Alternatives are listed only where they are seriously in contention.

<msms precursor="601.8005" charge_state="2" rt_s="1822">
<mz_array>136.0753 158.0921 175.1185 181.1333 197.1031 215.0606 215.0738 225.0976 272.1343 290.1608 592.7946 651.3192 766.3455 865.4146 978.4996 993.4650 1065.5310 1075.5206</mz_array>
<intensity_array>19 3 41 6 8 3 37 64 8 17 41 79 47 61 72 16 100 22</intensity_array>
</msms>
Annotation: 1065.5310 y10 | 651.3192 y6 | 978.4996 y9 | 225.0976 b2 | 865.4146 y8 | 766.3455 y7 | 175.1185 y1 | 592.7946 p-H2O++ | 136.0753 immonium Y | 197.1031 a2 | 158.0921 y1-NH3
Putative peptide: HSLVDGQYGAR (secure)
Molecular formula: C51H79N17O17 | Mass error: +2.0 ppm | Bond coverage: 6 of 10 | Observed mass: 1201.586 Da

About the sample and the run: Conditions of this sample: organism: Homo sapiens (ancient); material: dental calculus; extract: demineralized, SP3 protein extraction. Cleaved with trypsin. The spectra were recorded on Q Exactive.